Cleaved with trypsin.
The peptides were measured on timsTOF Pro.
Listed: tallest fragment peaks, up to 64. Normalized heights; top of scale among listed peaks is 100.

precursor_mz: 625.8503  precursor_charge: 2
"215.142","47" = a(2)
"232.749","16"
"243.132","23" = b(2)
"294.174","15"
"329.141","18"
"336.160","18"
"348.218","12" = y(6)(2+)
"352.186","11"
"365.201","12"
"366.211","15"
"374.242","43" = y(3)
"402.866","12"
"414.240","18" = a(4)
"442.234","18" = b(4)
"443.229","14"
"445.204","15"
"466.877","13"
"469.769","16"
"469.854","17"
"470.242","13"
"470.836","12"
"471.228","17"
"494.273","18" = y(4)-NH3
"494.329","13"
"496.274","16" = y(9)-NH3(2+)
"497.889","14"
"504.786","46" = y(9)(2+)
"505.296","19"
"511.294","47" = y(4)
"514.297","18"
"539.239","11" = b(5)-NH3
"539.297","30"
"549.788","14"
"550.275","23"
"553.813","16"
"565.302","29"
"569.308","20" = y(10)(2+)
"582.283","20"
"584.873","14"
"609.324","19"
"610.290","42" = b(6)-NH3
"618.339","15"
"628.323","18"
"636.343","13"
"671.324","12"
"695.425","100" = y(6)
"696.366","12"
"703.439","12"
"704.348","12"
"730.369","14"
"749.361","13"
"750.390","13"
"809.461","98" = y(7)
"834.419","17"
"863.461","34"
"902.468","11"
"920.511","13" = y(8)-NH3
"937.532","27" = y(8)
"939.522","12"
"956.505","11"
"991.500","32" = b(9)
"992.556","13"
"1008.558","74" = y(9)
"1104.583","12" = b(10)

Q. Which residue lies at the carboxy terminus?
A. K, lysine.

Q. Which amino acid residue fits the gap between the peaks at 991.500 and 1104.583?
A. The residue mass of leucine or isoleucine (L/I) is 113.084, which matches the gap of 113.083.

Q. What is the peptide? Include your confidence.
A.
1. LEAQNALHNIK, confident

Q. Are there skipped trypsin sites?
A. No missed sites.

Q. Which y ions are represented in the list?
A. y3, y4, y6, y7, y8, y9 and y10.

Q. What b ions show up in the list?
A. b2, b4, b9 and b10.

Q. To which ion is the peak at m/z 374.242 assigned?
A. The peak at m/z 374.242 is assigned to y(3), which represents the last 3 residues (NIK), charge 1+.